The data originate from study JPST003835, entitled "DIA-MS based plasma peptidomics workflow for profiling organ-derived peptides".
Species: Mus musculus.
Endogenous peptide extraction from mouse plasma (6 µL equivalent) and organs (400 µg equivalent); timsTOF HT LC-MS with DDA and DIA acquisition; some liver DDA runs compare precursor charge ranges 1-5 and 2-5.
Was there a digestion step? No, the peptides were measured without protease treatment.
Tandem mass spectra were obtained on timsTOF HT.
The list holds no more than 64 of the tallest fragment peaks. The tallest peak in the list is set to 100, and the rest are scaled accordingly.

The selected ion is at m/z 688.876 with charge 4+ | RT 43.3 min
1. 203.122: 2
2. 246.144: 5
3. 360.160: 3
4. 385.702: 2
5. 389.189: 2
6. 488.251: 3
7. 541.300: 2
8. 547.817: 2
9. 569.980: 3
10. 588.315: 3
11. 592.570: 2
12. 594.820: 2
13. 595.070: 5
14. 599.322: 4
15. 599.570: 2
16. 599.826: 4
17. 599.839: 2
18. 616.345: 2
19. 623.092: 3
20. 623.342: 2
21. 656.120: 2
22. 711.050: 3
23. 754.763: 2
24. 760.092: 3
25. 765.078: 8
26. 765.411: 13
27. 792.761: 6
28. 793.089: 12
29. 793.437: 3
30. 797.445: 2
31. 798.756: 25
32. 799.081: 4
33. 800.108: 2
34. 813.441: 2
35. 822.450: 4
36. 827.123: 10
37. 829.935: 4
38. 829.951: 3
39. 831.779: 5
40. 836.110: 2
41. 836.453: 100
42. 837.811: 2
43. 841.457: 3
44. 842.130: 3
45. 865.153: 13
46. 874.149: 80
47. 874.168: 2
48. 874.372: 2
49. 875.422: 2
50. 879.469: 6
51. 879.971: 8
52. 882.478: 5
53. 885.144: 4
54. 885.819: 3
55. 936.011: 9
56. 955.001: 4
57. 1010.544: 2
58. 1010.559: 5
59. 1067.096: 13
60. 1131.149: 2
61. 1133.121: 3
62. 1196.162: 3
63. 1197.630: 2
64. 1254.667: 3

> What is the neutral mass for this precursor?
Computed: 2751.475 Da. Method: (m/z − 1.00728) × 4.

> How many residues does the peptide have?
Residue count: 23.

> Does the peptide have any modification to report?
Modifications to report: none.

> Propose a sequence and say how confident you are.
- VMEKPSPLLVGREFVRQYYTLLN, 99%

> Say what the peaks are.
203.12 → a2
246.14 → y2
360.16 → b3
488.25 → b4
547.82 → b10^2
623.34 → y5
765.08 → b19^3
765.41 → b19^3 M+1
798.76 → b20^3
829.94 → y13^2
836.45 → b21^3
841.46 → y21^3
874.15 → b22^3
879.47 → y14^2
879.97 → y14^2 M+1
882.48 → b8
885.14 → y22^3
936.01 → y15^2
1133.12 → y19^2
1197.63 → b20^2

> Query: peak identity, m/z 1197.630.
m/z 1197.630 is assigned as b20^2, that is, the first 20 residues (VMEKPSPLLVGREFVRQYYT), charge 2+.

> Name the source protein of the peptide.
Ras GTPase-activating protein-binding protein 1 (G3bp1, P97855), residues 2 to 24 (not unique: other genes encoding it, 1).

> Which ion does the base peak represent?
The annotation at m/z 836.453 is b21^3, which stands for the first 21 residues (VMEKPSPLLVGREFVRQYYTL), charge 3+.